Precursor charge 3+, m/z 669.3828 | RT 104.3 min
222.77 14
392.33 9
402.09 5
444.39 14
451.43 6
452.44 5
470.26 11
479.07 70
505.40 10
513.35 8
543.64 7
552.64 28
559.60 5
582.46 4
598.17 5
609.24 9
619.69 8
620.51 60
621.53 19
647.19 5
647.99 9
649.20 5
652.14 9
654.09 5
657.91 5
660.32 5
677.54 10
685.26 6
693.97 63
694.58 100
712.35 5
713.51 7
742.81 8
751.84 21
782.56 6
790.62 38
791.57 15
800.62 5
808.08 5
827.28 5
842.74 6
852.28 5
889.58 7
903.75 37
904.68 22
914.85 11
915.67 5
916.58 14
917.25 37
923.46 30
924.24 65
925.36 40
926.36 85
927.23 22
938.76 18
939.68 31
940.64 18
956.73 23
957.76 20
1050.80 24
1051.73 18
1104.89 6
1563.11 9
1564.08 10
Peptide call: (tmtpro)-SIN(deam)GILFPGGSVDLRR
Reliability: 98%
Also possible: -
Molecular formula: C83[13C]7H149N23[15N]2O26
Precursor error: -0.8 ppm
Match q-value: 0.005
Precursor neutral mass: 2005.127 Da
Order taken from the database: P8-G9, G10-V12, L14-R15
Peak annotations: y9(2+) = 479.07; y13(2+) = 693.97; b3 = 620.51; b5 = 790.62; b6 = 903.75; y9-NH3 = 939.68; y10(2+) = 552.64; b7 = 1050.80; y9 = 956.73; b6 iso1 = 904.68; y14(2+) = 751.84; b3 iso1 = 621.53; b7 iso1 = 1051.73; y9-NH3 iso1 = 940.64; b5 iso1 = 791.57; b15(2+) = 916.58; y3(2+) = 222.77; y3 = 444.39; b13 iso1 = 1564.08; b4 = 677.54; b2 = 505.40; b13 = 1563.11; y11(2+) = 609.24; b1 = 392.33; y10-H2O(2+) = 543.64; y13-H2O(2+) = 685.26; y15(2+) = 808.08; y4 = 559.60; y7(2+) = 402.09

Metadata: Sample source (organism): Homo sapiens. Sample conditions: strain: HEK293T; material: cell lysate, soluble fraction after heating; treatment: thermal gradient 42-62 °C (PISA). Peptides were produced with trypsin as the protease. How were the spectra acquired? On Orbitrap Eclipse, using CID. Fragments were measured at unit resolution, so match them within 0.5 m/z.